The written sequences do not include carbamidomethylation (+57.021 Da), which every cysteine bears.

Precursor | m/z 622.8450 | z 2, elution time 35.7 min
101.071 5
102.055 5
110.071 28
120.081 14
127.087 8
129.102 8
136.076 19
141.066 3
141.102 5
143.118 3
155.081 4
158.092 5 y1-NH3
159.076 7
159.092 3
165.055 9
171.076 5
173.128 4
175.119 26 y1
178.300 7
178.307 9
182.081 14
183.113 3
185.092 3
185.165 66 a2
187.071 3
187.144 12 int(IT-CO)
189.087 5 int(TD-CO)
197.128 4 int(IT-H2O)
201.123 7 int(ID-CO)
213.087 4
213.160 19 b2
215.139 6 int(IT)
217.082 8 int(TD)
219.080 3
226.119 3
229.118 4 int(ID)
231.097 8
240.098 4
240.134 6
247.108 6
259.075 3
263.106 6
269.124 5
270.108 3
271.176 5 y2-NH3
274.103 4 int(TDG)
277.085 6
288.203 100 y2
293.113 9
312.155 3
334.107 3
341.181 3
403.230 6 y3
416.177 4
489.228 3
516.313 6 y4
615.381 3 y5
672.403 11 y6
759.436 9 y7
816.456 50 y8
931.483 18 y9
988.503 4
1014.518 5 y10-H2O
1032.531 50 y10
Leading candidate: VITDGSGVIDIR
Probability: 99%
Modifications: none
Error: -1.4 ppm
Bonds covered: 10 of 11
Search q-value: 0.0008
Neutral mass: 1243.675 Da
Order taken from the database: V1-I2

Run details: Sample origin: Scylla paramamosain. The digest was prepared with trypsin. Instrument used: Orbitrap Fusion Lumos. Fragmentation used: HCD.